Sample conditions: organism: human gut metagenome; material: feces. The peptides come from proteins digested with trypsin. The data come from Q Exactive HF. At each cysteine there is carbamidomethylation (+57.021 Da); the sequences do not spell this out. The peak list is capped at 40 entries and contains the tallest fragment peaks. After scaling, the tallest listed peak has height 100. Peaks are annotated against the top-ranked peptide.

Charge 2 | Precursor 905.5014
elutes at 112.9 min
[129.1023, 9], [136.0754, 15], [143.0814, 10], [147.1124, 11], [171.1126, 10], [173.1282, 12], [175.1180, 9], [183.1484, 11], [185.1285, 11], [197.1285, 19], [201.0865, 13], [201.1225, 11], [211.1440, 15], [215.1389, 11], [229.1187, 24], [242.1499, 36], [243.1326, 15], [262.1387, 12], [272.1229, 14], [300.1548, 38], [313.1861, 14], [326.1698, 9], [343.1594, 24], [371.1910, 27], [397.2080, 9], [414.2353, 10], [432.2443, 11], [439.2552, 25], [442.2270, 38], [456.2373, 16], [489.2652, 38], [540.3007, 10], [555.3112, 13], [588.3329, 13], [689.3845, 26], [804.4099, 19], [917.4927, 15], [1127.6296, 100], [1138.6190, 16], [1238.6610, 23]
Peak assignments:
147.1124: y(1)+ +K
262.1387: y(2)+ +D
432.2443: y(4)+ +GI
489.2652: y(5)+ +G
588.3329: y(6)+ +V
689.3845: y(7)+ +T
804.4099: y(8)+ +D
917.4927: y(9)+ +I
1127.6296: y(11)+ +PI
143.0814: b(2)+ +AA
242.1499: b(3)+ +V
371.1910: b(4)+ +E
442.2270: b(5)+ +A
555.3112: b(6)+ +L
129.1023: y(1)-H2O+
414.2353: y(4)-H2O+
1238.6610: y(12)-NH3+
171.1126: internal AV
173.1282: internal TV-CO
183.1484: internal PI-CO
185.1285: internal AL
201.0865: internal EA
201.1225: internal TV
211.1440: internal PI
229.1187: internal VE
300.1548: internal AVE
313.1861: internal ALQ
343.1594: internal GGID
439.2552: internal PIID
540.3007: internal PIIDT
Potential peptides:
* AAVEALQPIIDTVGGIDK, 99%
Formula: C80H136N20O27
Monoisotopic mass: 1808.9884 Da
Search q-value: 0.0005
Measured neutral mass: 1808.988 Da